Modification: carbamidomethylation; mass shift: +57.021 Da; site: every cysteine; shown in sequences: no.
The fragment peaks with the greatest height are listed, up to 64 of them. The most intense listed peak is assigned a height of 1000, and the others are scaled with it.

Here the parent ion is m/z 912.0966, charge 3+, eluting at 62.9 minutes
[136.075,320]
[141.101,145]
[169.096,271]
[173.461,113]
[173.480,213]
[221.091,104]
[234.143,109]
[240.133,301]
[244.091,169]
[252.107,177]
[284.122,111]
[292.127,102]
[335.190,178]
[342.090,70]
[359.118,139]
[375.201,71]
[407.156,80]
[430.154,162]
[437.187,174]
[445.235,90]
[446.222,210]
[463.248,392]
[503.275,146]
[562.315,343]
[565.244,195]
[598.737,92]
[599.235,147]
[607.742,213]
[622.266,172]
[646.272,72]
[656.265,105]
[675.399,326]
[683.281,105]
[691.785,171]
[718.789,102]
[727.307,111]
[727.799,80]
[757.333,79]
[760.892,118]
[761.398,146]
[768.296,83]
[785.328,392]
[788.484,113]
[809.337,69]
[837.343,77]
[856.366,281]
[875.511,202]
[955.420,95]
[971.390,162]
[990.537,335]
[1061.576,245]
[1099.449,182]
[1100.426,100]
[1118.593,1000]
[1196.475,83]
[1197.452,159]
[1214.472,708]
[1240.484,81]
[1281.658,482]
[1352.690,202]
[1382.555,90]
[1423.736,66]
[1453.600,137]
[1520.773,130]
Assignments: 234.14 -> y2 +SK, 335.19 -> y3 +T, 463.25 -> y4 +Q, 562.32 -> y5 +V, 675.40 -> y6 +L, 788.48 -> y7 +L, 875.51 -> y8 +S, 990.54 -> y9 +D, 1061.58 -> y10 +A, 1118.59 -> y11 +G, 1281.66 -> y12 +Y, 1352.69 -> y13 +A, 1423.74 -> y14 +A, 1520.77 -> y15 +P, 760.89 -> y15++, 252.11 -> b2 +NH, 437.19 -> b4 +NA, 565.24 -> b5 +Q, 622.27 -> b6 +G, 785.33 -> b7 +Y, 856.37 -> b8 +A, 971.39 -> b9 +D, 1099.45 -> b10 +Q, 1214.47 -> b11 +D, 607.74 -> b11++, 656.27 -> b12++ +P, 1382.56 -> b13 +A, 691.79 -> b13++, 1453.60 -> b14 +A, 727.31 -> b14++, 837.34 -> b16++ +YG, 445.24 -> y4-H2O, 446.22 -> y4-NH3, 768.30 -> b7-NH3, 1196.48 -> b11-H2O, 1197.45 -> b11-NH3, 598.74 -> b11-H2O++, 599.24 -> b11-NH3++, 718.79 -> b14-NH3++, 757.33 -> a7, 141.10 -> int(PA-CO), 169.10 -> int(PA), 221.09 -> int(GY), 240.13 -> int(PAA), 244.09 -> int(DQ), 284.12 -> int(DPA), 292.13 -> int(GYA), 359.12 -> int(DQD), 407.16 -> int(GYAD), 430.15 -> int(ADQD), 136.08 -> Imm-Y, 761.40 -> y15++ isotope
Hits:
1. NHNAQGYADQDPAAYGADSLLVQTSK 0.99
Theoretical neutral mass: 2733.2631 Da | Intensity explained: 90% | From protein: alpha-glucosidase (ROHU_027176, A0A498MAV4) | Order not fixed by the main ion series: N1-H2, N3-A4, S25-K26

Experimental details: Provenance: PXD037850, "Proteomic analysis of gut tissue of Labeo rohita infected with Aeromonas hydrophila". The sample was obtained from Labeo rohita. Sample details: material: intestine tissue; treatment: vehicle (PBS injection); time: 48 hours post infection. Proteins were proteolysed with trypsin. The peptide ions were fragmented by HCD; the mass spectrometer was Orbitrap Fusion.